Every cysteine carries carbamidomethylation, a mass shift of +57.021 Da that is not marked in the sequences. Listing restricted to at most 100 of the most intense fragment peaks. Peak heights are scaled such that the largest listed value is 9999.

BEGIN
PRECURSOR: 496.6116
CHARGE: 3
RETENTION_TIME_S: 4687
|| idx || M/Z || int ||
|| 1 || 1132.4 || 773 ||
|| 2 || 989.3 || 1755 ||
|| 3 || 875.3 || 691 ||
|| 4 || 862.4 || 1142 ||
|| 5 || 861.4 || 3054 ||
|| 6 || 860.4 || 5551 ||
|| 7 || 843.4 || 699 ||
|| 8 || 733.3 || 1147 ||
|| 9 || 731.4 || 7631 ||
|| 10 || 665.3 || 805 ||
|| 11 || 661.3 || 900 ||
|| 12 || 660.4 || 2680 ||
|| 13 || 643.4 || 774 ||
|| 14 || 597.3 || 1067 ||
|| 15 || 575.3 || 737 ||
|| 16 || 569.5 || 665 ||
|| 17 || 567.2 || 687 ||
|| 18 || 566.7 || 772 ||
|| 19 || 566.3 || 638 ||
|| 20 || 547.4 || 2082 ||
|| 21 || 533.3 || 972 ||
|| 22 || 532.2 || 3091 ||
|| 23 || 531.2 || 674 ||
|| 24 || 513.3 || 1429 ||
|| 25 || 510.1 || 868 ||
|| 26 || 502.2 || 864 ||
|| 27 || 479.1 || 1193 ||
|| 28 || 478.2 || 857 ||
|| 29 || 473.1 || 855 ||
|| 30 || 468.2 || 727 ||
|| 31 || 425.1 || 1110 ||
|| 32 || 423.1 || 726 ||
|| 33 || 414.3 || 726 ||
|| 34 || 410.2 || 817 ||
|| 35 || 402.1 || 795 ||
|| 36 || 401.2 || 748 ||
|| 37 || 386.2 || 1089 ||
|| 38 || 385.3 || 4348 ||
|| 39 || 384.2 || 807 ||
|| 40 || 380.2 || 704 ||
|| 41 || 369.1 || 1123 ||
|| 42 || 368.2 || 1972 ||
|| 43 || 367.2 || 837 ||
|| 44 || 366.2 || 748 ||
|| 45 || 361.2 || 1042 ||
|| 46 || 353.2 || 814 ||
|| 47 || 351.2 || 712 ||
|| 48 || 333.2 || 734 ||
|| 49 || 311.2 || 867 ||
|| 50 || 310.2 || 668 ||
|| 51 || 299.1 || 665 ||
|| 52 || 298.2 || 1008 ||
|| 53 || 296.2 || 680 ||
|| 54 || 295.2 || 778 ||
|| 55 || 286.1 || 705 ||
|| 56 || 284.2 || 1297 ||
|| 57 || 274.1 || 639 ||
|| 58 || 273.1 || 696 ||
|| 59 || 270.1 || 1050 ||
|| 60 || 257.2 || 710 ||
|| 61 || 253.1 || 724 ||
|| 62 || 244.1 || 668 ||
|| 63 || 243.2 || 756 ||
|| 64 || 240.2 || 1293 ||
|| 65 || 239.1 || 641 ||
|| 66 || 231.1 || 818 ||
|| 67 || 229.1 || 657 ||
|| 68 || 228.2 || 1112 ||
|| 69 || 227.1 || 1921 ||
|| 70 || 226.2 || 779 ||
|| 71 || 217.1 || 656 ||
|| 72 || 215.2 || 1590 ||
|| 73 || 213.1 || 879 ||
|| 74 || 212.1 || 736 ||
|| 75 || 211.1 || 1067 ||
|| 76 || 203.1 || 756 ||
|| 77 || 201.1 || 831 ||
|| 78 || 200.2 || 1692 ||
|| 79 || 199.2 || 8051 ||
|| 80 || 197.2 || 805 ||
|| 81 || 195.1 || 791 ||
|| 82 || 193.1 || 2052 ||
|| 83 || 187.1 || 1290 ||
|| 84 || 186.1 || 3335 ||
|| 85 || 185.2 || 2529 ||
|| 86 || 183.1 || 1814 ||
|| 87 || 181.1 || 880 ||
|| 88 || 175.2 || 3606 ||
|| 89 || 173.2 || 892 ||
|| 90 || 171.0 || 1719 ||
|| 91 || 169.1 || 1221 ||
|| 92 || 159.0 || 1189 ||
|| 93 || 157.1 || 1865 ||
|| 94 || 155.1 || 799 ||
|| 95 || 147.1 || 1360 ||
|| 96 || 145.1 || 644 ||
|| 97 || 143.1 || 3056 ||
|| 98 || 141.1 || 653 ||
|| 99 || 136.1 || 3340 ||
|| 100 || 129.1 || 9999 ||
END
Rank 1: LLESGKEAQFPLR (confidence 0.99)
PTMs: none
Calculated monoisotopic mass: 1486.8144 Da
Explained intensity: 38%
Bond coverage: 8 of 12
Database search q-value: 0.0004
Protein: Endolytic murein transglycosylase (mltG, P28306)
Protein positions: 101-113
Taxon: Escherichia coli
Stretches of unproven order: S4-K6, P11-L12
Labelled peaks: y(1)-H2O+ (157.1); y(1)+ (175.2); y(3)++ (193.1); a(2)+ (199.2); b(2)+ (227.1); y(2)-H2O+ (270.1); y(6)++ (366.2); y(3)-H2O+ (367.2); y(3)-NH3+ (368.2); y(3)+ (385.3); y(3)+ M+1 (386.2); b(4)-H2O+ (425.1); y(4)+ (532.2); y(4)+ M+1 (533.3); y(10)++ (566.7); y(5)-NH3+ (643.4); y(5)+ (660.4); y(5)+ M+1 (661.3); y(6)+ (731.4); y(7)-NH3+ (843.4); y(7)+ (860.4); y(7)+ M+1 (861.4)

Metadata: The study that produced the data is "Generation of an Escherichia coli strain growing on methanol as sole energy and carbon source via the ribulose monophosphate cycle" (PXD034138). The biological source of the sample is Escherichia coli. Conditions of this sample: material: cells. Digested with trypsin. Instrument | Orbitrap Fusion Lumos. MS2 resolution: low (0.5 m/z tolerance).